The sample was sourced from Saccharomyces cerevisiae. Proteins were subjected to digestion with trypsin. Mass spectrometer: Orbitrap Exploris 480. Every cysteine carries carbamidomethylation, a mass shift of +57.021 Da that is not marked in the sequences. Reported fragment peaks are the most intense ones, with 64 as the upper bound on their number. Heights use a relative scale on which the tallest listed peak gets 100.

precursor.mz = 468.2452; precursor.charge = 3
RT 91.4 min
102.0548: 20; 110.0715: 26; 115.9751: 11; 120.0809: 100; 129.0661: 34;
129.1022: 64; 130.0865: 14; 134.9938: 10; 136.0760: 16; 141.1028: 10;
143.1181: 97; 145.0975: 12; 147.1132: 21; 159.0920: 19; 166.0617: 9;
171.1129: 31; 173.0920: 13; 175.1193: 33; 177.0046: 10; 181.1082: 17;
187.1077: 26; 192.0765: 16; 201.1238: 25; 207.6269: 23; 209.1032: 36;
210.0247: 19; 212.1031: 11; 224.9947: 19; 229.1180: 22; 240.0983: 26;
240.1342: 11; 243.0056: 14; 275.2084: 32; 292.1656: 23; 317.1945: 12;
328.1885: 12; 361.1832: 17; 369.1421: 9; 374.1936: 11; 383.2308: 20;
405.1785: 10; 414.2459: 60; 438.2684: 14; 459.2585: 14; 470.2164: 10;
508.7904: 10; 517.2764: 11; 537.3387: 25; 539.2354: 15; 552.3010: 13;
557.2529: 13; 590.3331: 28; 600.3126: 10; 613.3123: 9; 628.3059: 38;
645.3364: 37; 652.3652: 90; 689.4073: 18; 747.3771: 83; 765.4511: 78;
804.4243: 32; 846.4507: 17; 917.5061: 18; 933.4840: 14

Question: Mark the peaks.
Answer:
147.1132,y1+ +K
275.2084,y2+ +K
590.3331,y4+ +WE
689.4073,y5+ +V
804.4243,y6+ +D
917.5061,y7+ +L
459.2585,y7++
508.7904,y8++ +V
129.1022,y1-H2O+
130.0865,y1-NH3+
240.0983,b2-H2O+
369.1421,b3-H2O+
102.0548,a1+
159.0920,Imm-W

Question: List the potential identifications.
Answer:
* EQEVLDVWEKK, secure

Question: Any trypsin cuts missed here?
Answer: After K10; 1 in total.

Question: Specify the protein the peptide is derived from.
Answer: Small ribosomal subunit protein mS23 (RSM25, P40496), residues 213 to 223.

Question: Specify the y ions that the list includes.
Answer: y1, y2, y4, y5, y6, y7 and y8.